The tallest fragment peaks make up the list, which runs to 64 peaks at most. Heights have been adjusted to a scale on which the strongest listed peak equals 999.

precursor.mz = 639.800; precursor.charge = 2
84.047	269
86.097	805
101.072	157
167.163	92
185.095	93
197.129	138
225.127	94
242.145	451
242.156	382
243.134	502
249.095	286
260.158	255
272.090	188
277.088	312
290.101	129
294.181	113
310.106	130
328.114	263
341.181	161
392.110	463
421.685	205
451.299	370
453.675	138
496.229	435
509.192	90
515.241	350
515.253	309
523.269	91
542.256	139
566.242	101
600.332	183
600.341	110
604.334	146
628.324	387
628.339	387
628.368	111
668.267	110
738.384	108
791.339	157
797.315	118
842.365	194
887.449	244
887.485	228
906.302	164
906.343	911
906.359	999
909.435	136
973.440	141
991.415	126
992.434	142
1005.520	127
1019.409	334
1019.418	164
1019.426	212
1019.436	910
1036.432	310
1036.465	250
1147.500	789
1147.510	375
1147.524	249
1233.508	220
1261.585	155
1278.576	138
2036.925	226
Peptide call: M[Oxidation]EDPKSSDIQL, very strong, 99%
Chemical formula: C52H87N13O22S; Bonds covered: 6 of 10; Organism: Homo sapiens; Observed mass: 1277.585 Da
Peak identities:
86.097 immonium L/I
101.072 immonium Q
243.134 y2-NH3
249.095 a2
260.158 y2
272.090 internal SSD-H2O
277.088 b2
290.101 internal SSD
328.114 b3-CH4SO
341.181 internal DPK
392.110 b3
453.675 b8 2+
791.339 b7
887.485 y8
906.343 b8
1019.436 b9
1147.500 b10

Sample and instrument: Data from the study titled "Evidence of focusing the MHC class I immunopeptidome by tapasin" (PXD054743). Taxonomy: Homo sapiens. Sample conditions: strain: LCL 721.220; material: B-lymphoblast cell line; genotype: HLA-B*44:05 with tapasin; extract: MHC class I immunoaffinity purified peptides, acid eluted; fraction: 4. The analysis was done without digesting the sample with a protease. The experiment used TripleTOF 5600 as its mass spectrometer.